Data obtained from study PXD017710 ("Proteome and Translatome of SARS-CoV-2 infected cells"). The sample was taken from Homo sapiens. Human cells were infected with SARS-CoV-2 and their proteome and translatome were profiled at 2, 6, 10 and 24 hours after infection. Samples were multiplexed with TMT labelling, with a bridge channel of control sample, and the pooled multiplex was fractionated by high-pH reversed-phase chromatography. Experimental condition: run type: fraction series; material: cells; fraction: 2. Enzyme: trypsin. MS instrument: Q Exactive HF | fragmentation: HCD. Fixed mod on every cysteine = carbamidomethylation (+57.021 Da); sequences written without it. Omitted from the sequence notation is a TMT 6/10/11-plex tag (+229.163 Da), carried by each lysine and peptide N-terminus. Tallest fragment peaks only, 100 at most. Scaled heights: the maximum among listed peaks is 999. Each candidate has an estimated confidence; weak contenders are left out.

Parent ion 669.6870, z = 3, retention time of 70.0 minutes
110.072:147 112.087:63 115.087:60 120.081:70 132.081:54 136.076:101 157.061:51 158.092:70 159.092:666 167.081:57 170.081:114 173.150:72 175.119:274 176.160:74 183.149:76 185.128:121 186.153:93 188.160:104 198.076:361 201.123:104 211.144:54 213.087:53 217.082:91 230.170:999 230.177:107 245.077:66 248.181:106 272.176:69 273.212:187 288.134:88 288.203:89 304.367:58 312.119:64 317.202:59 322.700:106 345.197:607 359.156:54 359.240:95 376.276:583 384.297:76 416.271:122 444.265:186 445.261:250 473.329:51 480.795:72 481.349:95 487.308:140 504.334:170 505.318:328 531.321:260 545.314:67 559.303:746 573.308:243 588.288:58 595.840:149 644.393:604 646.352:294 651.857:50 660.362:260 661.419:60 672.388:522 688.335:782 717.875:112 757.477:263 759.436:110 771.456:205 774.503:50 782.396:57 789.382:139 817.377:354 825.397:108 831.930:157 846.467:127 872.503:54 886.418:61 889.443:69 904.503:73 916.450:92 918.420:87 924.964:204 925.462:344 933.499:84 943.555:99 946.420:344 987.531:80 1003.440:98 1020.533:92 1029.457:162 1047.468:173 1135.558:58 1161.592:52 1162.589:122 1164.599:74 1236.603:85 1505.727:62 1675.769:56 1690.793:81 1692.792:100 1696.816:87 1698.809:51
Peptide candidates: {"DVEDEETWIREK": "99%"}
Modifications: only the fixed ones
Chemical formula: C82[13C]8H141N19[15N]2O30
Bond coverage: 11 of 11
Protein match: Spectrin alpha chain, non-erythrocytic 1 (SPTAN1, Q13813)
Taxon: Homo sapiens
Measured neutral mass: 2006.039 Da
Order taken from the database: none
Marked peaks: cleaved tag at 230.17 | b4 at 688.34 | imm. W at 159.09 | b1 at 345.20 | y3-17 at 644.39 | y1 at 376.28 | b5 at 817.38 | b6 at 946.42 | y2 at 505.32 | y4-17 at 757.48 | y6^2+ at 531.32 | y8^2+ at 660.36 | b3 at 573.31 | b2 at 444.27 | b7 at 1047.47 | b7-18 at 1029.46 | y11^2+ at 831.93 | y7^2+ at 595.84 | y2-18 at 487.31 | a5 at 789.38 | a2 at 416.27 | y9^2+ at 717.88 | y3-17^2+ at 322.70 | y5-17 at 943.56 | internal-ED-28 at 217.08 | internal-TW at 288.13 | a6 at 918.42 | y5^2+ at 480.80 | a3 at 545.31 | internal-ED at 245.08 | imm. R-17 at 112.09 | y3 at 661.42 | a1 at 317.20 | y10^2+ at 782.40 | y4 at 774.50